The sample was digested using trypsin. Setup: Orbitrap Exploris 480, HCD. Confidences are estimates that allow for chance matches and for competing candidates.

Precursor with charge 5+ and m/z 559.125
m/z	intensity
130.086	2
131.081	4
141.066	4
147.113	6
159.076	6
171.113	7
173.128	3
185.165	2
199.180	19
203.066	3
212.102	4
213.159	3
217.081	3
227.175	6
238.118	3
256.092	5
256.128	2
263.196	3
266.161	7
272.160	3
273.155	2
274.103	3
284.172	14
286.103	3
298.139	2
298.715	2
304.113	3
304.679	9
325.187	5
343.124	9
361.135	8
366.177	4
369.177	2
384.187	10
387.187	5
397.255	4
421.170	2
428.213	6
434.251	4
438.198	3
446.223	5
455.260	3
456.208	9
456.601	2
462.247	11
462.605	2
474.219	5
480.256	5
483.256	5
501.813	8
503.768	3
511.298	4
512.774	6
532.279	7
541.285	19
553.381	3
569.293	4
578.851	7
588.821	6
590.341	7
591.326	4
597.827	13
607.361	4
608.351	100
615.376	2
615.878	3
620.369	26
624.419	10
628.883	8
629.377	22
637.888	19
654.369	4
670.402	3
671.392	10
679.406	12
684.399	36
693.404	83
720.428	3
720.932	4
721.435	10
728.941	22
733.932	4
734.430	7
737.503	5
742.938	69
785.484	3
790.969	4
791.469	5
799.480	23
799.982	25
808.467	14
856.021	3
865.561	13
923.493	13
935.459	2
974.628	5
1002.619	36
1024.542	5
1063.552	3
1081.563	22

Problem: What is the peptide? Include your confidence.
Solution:
#1 LLRGLAIQHPGTQVLIGTDSIPNLHK [99%]

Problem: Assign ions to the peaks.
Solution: 608.351 = y5, 693.404 = b13^2, 742.938 = b14^2, 1002.619 = b9, 684.399 = b13-H2O^2, 620.369 = b12-H2O^2, 799.982 = b15^2 M+1, 799.480 = b15^2, 1081.563 = y10, 629.377 = b12^2, 199.180 = a2, 541.285 = y10^2, 284.172 = y2, 808.467 = y7, 597.827 = y11^2, 923.493 = y8, 865.561 = b8, 462.247 = y8^2, 384.187 = int PGTQ, 721.435 = y6, 624.419 = b6, 304.679 = y5^2, 361.135 = int GTDS, 501.813 = b9^2, 532.279 = y10-H2O^2, 578.851 = b11^2, 734.430 = b14-NH3^2, 266.161 = y2-H2O, 171.113 = int GL, 159.076 = int GT, 588.821 = y11-H2O^2, 227.175 = b2, 512.774 = y9^2, 147.113 = y1, 483.256 = int PGTQV, 256.092 = int GTD-H2O, 974.628 = a9, 387.187 = int IGTD, 737.503 = b7, 791.469 = b15-NH3^2 M+1, 325.187 = int IPN, 1024.542 = y9, 141.066 = int GT-H2O, 733.932 = b14-H2O^2, 131.081 = int GT-CO, 654.369 = y12^2, 212.102 = int PN, 591.326 = y5-NH3, 511.298 = y4, 397.255 = y3, 790.969 = b15-NH3^2, 1063.552 = y10-H2O, 286.103 = int TDS-H2O, 217.081 = int TD, 304.113 = int TDS, 856.021 = b16^2, 238.118 = int PGT-H2O, 503.768 = y9-H2O^2, 213.159 = int VL, 274.103 = int GTD, 203.066 = int DS, 272.160 = int IGT, 553.381 = b5, 130.086 = y1-NH3, 462.605 = b13^3, 185.165 = int VL-CO, 256.128 = int PGT

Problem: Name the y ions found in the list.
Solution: y1, y2, y3, y4, y5, y6, y7, y8, y9, y10, y11 and y12.